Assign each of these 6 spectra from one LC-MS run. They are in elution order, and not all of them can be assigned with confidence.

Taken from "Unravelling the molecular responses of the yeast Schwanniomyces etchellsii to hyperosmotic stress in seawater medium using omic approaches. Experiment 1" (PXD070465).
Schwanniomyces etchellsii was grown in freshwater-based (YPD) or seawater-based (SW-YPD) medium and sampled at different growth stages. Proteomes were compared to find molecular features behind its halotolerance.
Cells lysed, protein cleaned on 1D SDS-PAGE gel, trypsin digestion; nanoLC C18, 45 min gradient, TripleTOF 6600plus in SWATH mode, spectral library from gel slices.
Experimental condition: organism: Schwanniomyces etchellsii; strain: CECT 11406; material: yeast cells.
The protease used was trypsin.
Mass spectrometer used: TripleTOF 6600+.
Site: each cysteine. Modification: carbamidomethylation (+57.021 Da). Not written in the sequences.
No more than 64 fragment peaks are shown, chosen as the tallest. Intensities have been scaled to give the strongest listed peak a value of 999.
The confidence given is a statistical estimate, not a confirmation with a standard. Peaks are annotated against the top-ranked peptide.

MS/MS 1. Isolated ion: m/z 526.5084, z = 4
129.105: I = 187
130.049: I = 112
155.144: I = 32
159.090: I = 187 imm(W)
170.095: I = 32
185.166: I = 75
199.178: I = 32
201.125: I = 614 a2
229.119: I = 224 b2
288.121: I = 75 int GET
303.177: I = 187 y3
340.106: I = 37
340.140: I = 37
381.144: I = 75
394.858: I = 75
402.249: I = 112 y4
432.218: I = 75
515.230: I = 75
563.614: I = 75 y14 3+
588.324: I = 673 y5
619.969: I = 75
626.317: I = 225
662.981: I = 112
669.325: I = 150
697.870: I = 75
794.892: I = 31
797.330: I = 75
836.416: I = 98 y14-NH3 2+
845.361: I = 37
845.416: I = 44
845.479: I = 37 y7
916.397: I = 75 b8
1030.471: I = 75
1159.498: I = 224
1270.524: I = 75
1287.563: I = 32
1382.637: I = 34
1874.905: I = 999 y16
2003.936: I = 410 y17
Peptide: VEGETEDRLDNEKWVAGR
How sure: probable, 90%
Mods: none; Mass error: +0.8 ppm; Intensity explained: 64%; Bonds covered: 8 of 17

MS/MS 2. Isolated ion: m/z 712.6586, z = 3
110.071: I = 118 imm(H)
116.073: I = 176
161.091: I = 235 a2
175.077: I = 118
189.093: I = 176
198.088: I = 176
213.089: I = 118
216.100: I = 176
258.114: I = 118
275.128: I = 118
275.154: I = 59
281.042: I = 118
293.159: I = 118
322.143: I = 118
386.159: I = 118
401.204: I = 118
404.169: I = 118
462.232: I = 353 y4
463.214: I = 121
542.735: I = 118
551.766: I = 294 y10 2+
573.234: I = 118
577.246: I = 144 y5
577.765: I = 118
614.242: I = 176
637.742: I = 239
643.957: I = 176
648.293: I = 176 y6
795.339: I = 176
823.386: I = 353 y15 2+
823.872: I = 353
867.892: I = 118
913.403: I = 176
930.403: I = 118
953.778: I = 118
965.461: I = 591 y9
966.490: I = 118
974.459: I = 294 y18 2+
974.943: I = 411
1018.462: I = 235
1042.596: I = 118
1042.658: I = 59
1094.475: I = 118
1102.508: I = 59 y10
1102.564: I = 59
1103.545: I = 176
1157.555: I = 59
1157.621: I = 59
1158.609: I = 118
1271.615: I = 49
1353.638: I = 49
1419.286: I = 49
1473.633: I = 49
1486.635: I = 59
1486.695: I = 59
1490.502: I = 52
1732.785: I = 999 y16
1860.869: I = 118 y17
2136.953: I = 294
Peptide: TSSQSSNENVHGLFADGTER
How sure: probable, 90%
Mods: none; Mass error: +1.1 ppm; Intensity explained: 37%; Bonds covered: 9 of 19

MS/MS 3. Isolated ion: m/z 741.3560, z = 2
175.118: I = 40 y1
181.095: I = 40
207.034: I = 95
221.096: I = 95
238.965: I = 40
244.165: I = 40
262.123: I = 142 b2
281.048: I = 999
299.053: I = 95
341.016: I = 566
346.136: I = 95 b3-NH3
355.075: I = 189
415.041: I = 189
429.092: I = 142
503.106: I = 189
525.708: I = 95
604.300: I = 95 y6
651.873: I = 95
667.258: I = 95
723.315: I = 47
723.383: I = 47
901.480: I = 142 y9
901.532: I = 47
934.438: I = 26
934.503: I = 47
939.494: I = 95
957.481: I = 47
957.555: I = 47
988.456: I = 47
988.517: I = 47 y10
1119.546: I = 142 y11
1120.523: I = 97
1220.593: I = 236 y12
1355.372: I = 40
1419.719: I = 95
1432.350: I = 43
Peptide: NFTMSPTVSSASPR
How sure: probable, 90%
Mods: none; Mass error: -0.4 ppm; Intensity explained: 20%; Bonds covered: 6 of 13

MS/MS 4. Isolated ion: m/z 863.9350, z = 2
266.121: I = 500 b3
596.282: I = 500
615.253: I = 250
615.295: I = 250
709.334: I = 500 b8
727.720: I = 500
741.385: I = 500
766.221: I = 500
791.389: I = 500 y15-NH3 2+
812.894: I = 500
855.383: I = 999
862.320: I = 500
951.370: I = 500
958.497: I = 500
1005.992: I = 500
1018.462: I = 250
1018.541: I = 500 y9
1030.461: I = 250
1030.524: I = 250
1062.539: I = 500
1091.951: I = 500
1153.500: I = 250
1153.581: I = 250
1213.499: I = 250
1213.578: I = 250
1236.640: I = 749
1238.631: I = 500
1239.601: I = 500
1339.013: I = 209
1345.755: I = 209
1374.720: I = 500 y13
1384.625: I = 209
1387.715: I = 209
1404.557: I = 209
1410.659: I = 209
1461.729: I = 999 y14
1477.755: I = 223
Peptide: GAHSGEGLGNNFLANIR
How sure: uncertain, 60%

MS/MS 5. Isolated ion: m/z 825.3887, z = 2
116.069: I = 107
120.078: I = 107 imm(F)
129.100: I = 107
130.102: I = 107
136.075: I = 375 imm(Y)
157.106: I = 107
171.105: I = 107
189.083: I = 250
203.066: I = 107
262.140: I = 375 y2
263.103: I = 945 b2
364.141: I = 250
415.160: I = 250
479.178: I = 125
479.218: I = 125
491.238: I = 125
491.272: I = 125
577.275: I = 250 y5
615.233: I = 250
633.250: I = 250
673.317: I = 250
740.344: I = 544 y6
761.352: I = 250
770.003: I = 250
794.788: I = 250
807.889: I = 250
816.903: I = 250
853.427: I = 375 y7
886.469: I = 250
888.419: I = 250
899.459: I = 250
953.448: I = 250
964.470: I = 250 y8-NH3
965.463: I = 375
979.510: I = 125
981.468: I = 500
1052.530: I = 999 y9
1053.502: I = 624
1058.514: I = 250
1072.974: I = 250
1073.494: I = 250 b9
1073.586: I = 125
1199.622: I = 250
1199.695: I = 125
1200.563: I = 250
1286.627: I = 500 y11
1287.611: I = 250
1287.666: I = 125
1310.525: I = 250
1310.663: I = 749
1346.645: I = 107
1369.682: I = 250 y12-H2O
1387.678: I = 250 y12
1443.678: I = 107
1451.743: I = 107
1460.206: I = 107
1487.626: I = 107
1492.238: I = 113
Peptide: FDTSFAQLYSDLDK
How sure: secure, 99%
Mods: none; Mass error: +0.5 ppm; Intensity explained: 36%; Bonds covered: 7 of 13

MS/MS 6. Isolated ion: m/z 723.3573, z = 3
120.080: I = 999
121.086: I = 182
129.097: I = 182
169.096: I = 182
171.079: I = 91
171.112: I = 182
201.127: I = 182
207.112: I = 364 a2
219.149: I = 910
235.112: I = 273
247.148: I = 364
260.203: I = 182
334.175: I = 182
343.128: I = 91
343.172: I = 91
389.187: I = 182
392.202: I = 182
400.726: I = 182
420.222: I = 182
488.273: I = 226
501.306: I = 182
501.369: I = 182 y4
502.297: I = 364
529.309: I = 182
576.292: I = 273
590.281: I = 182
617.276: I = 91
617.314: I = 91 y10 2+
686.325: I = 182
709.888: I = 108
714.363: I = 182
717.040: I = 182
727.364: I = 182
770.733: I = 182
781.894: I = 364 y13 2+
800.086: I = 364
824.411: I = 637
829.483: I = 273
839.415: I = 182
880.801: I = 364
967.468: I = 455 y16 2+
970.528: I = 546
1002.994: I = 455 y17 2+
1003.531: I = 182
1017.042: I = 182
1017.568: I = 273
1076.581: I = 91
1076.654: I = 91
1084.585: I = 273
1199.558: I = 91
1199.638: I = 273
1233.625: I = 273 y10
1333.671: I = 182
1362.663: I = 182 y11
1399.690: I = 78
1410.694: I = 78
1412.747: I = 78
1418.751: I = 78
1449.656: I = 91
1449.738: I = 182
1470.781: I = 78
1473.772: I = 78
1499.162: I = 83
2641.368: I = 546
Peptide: YAEEIISECAEAWDKLIK
How sure: probable, 90%
Mods: only the fixed ones; Mass error: -0.3 ppm; Intensity explained: 16%; Bonds covered: 6 of 17